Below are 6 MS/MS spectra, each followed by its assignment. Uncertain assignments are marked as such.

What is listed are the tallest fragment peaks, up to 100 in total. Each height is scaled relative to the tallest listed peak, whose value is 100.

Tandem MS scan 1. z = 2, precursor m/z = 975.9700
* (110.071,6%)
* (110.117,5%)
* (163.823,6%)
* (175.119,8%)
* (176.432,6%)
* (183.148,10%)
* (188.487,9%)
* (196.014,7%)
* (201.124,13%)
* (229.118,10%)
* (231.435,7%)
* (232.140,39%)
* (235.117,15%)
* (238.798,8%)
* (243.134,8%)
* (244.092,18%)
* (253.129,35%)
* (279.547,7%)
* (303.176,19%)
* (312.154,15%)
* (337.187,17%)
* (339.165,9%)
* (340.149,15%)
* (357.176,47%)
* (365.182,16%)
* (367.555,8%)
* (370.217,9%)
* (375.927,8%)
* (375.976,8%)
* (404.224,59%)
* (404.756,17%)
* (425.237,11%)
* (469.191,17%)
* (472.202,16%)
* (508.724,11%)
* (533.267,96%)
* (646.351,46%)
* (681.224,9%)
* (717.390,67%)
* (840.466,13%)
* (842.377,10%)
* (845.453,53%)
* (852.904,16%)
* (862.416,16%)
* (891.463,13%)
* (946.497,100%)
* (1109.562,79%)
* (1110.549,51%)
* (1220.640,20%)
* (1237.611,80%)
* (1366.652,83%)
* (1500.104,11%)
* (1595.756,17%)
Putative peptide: [+42.0106]-DQWLEQYTQAIETAGR
Match probability: 90%
Runners-up: none close
Chemical formula: C85H127N23O30
Mass error: +6.9 ppm
Ions assigned: 175.119 -> y1, 232.140 -> y2, 243.134 -> internal-LE, 303.176 -> y3, 404.224 -> y4, 533.267 -> y5, 646.351 -> y6, 717.390 -> y7, 842.377 -> b6, 845.453 -> y8, 946.497 -> y9, 1109.562 -> y10, 1237.611 -> y11, 1366.652 -> y12

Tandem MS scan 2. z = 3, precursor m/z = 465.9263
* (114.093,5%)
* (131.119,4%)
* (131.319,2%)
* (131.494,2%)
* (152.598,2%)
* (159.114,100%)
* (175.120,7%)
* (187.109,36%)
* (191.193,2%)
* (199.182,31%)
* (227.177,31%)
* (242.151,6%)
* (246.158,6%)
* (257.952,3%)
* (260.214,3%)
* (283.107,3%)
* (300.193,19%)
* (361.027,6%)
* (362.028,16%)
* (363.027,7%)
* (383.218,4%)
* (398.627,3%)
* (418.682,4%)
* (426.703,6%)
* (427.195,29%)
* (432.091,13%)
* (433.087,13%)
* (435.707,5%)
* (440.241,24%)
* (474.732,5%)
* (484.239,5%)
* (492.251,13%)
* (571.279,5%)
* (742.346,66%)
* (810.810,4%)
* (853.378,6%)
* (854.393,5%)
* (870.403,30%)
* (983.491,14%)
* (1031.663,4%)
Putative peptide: SVLLLQGNMGHAR
Match probability: 99%
Runners-up: none close
Chemical formula: C59H102N20O17S
Mass error: +8.5 ppm
Ions assigned: 159.114 -> a2, 175.120 -> y1, 187.109 -> b2, 199.182 -> internal-LL-CO, 227.177 -> internal-LL, 242.151 -> internal-LQ, 246.158 -> y2, 300.193 -> b3, 383.218 -> y3, 427.195 -> y8-NH3^2, 435.707 -> y8^2, 440.241 -> y4, 492.251 -> y9^2, 571.279 -> y5, 742.346 -> y7, 853.378 -> y8-NH3, 870.403 -> y8, 983.491 -> y9

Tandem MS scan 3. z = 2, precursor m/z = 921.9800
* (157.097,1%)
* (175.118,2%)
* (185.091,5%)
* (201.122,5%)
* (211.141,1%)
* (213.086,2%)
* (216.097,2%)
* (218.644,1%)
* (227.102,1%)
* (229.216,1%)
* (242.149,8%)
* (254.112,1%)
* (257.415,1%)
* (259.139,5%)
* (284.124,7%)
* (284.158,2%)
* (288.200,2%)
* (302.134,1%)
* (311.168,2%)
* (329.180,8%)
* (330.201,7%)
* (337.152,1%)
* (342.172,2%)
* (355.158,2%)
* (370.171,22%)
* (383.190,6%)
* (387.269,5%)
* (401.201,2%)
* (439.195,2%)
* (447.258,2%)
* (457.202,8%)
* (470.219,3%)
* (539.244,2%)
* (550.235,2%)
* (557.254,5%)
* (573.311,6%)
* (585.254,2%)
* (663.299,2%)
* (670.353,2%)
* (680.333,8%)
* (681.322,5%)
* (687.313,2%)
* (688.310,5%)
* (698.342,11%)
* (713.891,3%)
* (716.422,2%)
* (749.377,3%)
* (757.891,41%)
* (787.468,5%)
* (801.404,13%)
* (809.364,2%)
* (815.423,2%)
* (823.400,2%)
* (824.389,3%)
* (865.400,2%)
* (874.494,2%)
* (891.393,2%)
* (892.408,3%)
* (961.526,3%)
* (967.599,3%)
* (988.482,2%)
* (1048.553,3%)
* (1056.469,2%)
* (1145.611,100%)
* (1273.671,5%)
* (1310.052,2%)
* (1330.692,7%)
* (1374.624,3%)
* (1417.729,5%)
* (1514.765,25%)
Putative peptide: GALSPSGQPSSSATEVVLR
Match probability: 99%
Runners-up: none close
Chemical formula: C77H131N23O29
Mass error: -1.6 ppm
Ions assigned: 157.097 -> internal-SP-CO, 175.118 -> y1, 185.091 -> internal-SP, 201.122 -> internal-LS, 242.149 -> b3, 284.124 -> internal-ATE-H2O, 288.200 -> y2, 302.134 -> internal-ATE, 311.168 -> b4-H2O, 329.180 -> b4, 370.171 -> internal-PSGQ, 387.269 -> y3, 401.201 -> internal-ATEV, 573.311 -> y11^2, 670.353 -> a8, 680.333 -> b8-H2O, 681.322 -> b8-NH3, 698.342 -> b8, 716.422 -> y6, 749.377 -> y15-NH3^2, 757.891 -> y15^2, 787.468 -> y7, 801.404 -> y16^2, 865.400 -> b10-NH3, 874.494 -> y8, 961.526 -> y9, 1048.553 -> y10, 1145.611 -> y11, 1273.671 -> y12, 1330.692 -> y13, 1417.729 -> y14, 1514.765 -> y15

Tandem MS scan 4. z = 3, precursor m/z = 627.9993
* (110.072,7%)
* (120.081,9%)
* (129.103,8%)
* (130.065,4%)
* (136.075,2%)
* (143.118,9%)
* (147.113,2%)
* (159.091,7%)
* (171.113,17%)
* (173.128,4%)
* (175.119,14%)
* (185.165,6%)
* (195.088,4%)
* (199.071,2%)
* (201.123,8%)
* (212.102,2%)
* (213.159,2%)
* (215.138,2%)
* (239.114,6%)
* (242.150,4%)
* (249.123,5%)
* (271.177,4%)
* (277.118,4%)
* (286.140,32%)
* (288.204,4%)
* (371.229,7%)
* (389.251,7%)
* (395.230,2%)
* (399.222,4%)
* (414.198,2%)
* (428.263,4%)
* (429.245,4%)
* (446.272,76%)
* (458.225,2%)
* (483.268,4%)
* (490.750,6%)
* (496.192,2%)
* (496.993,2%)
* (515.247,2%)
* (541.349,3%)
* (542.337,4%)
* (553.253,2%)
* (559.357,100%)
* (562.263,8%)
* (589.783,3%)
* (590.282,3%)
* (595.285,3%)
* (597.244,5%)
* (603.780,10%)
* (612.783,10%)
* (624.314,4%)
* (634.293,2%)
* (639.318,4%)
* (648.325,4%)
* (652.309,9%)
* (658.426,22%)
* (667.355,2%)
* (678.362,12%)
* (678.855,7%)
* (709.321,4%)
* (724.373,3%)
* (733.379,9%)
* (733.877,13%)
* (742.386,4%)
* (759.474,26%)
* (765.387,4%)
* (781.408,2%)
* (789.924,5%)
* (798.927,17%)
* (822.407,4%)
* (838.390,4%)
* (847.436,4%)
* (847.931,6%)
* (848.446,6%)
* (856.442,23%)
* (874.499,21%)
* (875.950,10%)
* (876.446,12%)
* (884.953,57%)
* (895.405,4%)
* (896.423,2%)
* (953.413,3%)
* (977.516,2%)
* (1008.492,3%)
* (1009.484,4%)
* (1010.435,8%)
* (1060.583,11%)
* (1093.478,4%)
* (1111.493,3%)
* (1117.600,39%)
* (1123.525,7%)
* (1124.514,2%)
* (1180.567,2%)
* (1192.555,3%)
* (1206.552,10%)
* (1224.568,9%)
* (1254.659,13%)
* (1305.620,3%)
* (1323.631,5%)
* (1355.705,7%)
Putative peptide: LGDLQTHGWDTVLGTIR
Match probability: 99%
Runners-up: none close
Chemical formula: C83H132N24O26
Mass error: +0.9 ppm
Ions assigned: 110.072 -> immonium H, 143.118 -> a2, 159.091 -> immonium W, 171.113 -> b2, 173.128 -> internal-TV-CO, 175.119 -> y1, 185.165 -> internal-VL-CO, 195.088 -> internal-HG, 201.123 -> internal-TV, 213.159 -> internal-VL, 215.138 -> internal-TI, 239.114 -> internal-TH, 242.150 -> internal-LQ, 271.177 -> y2-NH3, 286.140 -> b3, 288.204 -> y2, 371.229 -> a4, 389.251 -> y3, 399.222 -> b4, 414.198 -> internal-GDLQ, 428.263 -> y4-H2O, 429.245 -> y4-NH3, 446.272 -> y4, 458.225 -> internal-DLQT, 496.192 -> internal-HGWD, 541.349 -> y5-H2O, 553.253 -> b10-H2O^2, 559.357 -> y5, 562.263 -> b10^2, 603.780 -> b11-H2O^2, 612.783 -> b11^2, 658.426 -> y6, 678.362 -> y12^2, 733.379 -> y13-H2O^2, 733.877 -> y13-NH3^2, 742.386 -> y13^2, 759.474 -> y7, 765.387 -> b7, 789.924 -> y14-H2O^2, 798.927 -> y14^2, 822.407 -> b8, 847.436 -> y15-H2O^2, 847.931 -> y15-NH3^2, 856.442 -> y15^2, 874.499 -> y8, 875.950 -> y16-H2O^2, 876.446 -> y16-NH3^2, 884.953 -> y16^2, 1008.492 -> b9, 1060.583 -> y9, 1117.600 -> y10, 1123.525 -> b10, 1206.552 -> b11-H2O, 1224.568 -> b11, 1254.659 -> y11, 1305.620 -> b12-H2O, 1323.631 -> b12, 1355.705 -> y12

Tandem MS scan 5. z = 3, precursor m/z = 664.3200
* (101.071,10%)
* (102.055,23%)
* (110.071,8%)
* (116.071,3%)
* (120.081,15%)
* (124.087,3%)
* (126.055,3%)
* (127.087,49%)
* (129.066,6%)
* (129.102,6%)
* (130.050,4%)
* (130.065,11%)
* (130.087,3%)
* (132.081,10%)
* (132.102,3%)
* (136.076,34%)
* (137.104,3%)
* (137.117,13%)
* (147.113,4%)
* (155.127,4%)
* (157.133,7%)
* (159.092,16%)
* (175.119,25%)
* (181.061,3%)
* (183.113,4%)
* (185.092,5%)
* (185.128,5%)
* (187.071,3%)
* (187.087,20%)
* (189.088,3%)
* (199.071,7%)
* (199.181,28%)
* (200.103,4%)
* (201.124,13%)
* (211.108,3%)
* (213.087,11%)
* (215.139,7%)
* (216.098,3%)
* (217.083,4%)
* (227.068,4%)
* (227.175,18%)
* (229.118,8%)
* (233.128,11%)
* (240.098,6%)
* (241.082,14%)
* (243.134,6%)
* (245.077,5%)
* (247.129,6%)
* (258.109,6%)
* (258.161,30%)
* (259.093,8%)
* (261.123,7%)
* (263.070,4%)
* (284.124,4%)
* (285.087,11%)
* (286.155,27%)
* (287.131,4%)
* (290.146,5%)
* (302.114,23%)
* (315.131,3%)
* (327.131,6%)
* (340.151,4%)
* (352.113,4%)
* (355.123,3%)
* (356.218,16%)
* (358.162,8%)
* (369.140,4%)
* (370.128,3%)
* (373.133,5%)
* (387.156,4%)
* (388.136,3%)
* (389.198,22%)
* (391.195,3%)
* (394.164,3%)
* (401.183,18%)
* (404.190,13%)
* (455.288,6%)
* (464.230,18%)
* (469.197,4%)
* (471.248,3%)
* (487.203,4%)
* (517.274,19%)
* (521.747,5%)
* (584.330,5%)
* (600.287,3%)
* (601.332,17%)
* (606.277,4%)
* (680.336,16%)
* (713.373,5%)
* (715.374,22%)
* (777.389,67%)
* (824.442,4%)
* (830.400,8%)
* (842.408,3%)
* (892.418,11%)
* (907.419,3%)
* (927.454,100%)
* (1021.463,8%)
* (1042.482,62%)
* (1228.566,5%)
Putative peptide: KM[+15.9949]EMKVWDPDNPLTDR
Match probability: 50%
Runners-up: KMEM[+15.9949]KVWDPDNPLTDR (prob. 45%)
Positional isomers that this scan does not fully resolve.
Ions assigned for the first candidate: 102.055 -> immonium E, 159.092 -> immonium W, 175.119 -> y1, 290.146 -> y2, 327.131 -> internal-PDN, 391.195 -> y3, 401.183 -> internal-VWD, 464.230 -> y8^2, 521.747 -> y9^2, 601.332 -> y5, 606.277 -> y10-NH3^2, 715.374 -> y6, 830.400 -> y7, 927.454 -> y8, 1042.482 -> y9, 1228.566 -> y10
Further peaks fit a co-eluting peptide: IIEVEEEQEDPYLNDR, charge 3, m/z 664.31; its peaks: 227.175 -> b2, 356.218 -> b3, 404.190 -> y3, 455.288 -> b4, 517.274 -> y4, 584.330 -> b5, 680.336 -> y5, 713.373 -> b6, 777.389 -> y6, 892.418 -> y7, 1021.463 -> y8

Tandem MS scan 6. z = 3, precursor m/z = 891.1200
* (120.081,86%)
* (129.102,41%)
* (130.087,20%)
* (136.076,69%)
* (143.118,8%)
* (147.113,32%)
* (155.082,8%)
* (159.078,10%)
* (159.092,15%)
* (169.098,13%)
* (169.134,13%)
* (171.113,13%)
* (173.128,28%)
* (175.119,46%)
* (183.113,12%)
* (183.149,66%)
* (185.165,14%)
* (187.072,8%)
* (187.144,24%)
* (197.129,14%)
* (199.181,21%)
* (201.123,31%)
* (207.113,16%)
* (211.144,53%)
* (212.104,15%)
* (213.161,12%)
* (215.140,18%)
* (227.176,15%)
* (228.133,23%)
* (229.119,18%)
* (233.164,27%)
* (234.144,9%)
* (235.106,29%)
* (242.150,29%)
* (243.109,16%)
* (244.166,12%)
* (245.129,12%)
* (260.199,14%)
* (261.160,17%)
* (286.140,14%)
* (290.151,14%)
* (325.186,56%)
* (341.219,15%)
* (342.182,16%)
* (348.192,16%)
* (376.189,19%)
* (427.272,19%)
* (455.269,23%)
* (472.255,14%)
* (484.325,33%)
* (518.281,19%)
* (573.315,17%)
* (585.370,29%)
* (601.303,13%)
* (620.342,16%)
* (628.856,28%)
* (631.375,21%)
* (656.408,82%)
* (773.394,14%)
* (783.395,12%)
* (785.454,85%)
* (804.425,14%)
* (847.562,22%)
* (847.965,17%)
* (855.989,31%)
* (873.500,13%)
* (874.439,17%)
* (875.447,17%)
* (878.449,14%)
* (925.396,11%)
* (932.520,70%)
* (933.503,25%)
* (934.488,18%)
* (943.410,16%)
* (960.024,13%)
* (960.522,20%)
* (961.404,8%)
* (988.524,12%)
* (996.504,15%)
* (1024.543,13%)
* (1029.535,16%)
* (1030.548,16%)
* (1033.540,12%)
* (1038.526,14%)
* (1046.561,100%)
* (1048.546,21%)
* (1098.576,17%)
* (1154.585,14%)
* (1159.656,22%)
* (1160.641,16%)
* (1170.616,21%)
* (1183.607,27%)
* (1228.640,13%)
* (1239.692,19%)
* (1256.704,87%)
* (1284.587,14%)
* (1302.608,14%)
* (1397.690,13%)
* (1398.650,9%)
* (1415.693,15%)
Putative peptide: [+42.0106]-TLC[+57.0215]SLPSC[+57.0215]PPFIPLNFEATPIVR
Match probability: 99%
Runners-up: none close
Chemical formula: C122H191N29O34S2
Mass error: -6.3 ppm
Ions assigned: 120.081 -> immonium F, 175.119 -> y1, 325.186 -> internal-PLN, 342.182 -> internal-PPF, 455.269 -> internal-PPFI, 472.255 -> internal-PLNF, 484.325 -> y4, 585.370 -> y5, 601.303 -> internal-PLNFE, 620.342 -> y11-NH3^2, 628.856 -> y11^2, 656.408 -> y6, 785.454 -> y7, 855.989 -> y15^2, 932.520 -> y8, 943.410 -> b8-H2O, 961.404 -> b8, 1029.535 -> y9-NH3, 1046.561 -> y9, 1159.656 -> y10, 1239.692 -> y11-NH3, 1256.704 -> y11, 1284.587 -> b11-H2O, 1302.608 -> b11, 1415.693 -> b12

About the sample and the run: Origin (species): Homo sapiens. Frag. method: HCD.